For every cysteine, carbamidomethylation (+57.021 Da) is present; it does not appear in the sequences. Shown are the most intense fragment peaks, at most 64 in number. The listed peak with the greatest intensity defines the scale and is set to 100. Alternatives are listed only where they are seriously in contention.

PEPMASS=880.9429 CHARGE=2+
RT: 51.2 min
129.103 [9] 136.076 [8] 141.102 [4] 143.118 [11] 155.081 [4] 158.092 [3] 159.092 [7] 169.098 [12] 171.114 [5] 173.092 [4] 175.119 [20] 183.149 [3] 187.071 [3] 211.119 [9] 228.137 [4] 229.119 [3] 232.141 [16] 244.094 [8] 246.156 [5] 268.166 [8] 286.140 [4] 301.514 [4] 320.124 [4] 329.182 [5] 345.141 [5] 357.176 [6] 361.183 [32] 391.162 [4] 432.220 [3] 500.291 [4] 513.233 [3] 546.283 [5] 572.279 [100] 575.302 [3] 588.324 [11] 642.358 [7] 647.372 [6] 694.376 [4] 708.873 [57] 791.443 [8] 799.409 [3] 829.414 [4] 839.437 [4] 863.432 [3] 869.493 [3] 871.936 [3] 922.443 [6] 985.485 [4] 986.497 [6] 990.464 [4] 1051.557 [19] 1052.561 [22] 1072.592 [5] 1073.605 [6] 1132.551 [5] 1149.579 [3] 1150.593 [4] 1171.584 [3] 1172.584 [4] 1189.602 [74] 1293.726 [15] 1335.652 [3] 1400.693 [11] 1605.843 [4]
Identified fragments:
141.10 → int(PA-CO)
143.12 → int(AV-CO)
155.08 → int(AT-H2O)
158.09 → y1-NH3+
159.09 → imm W
169.10 → int(PA)
171.11 → int(AV)
173.09 → int(AT)
175.12 → y1+
187.07 → int(EG)
211.12 → b2-NH3+
229.12 → int(LD)
232.14 → y2+
268.17 → int(PAV)
345.14 → int(ATGD)
361.18 → y3+
572.28 → b6+
839.44 → b9+
871.94 → precursor-H2O++
922.44 → y7+
986.50 → b10+
1171.58 → y10-H2O+
1172.58 → b11+
1189.60 → y10+
1400.69 → b13+
Ranked matches:
1) ARATGDPAVFWLDEGR (prob. 90%)
Modified residues: none; Calculated monoisotopic mass: 1759.8642 Da; Share of listed intensity explained: 56%; Cleavages seen: 7 of 15; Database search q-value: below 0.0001; Order not fixed by the main ion series: A1-D6, P7-V9, L12-D13

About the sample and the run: The sample under study is from Streptomyces peucetius subsp. caesius. Cleaved with trypsin. Measured on Q Exactive HF (HCD).